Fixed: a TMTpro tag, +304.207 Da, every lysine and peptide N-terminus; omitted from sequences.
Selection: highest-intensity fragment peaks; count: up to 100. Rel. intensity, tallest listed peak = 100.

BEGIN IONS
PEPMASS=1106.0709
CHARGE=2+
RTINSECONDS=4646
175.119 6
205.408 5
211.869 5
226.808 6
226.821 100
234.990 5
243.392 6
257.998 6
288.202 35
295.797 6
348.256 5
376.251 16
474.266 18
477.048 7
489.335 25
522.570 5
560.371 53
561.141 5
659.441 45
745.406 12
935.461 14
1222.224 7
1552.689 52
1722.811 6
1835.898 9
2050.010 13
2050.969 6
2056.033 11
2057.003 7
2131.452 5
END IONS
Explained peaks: y1 +R 175.119; y2 +I 288.202; y4 +AD 474.266; y8 935.461; y14 1552.689; y16 +AV 1722.811; y17 +I 1835.898; b1 +A 376.251; b2 +I 489.335; b3 +A 560.371; b4 +V 659.441; a1 348.256
Candidate: AIAVPGSFNDQFADADIR 0.90
Elemental formula: C92[13C]7H152N24[15N]2O31; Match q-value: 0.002; Measured neutral mass: 2210.127 Da

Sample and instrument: Digestion of the proteins employed trypsin. The experiment used Orbitrap Fusion Lumos as its mass spectrometer.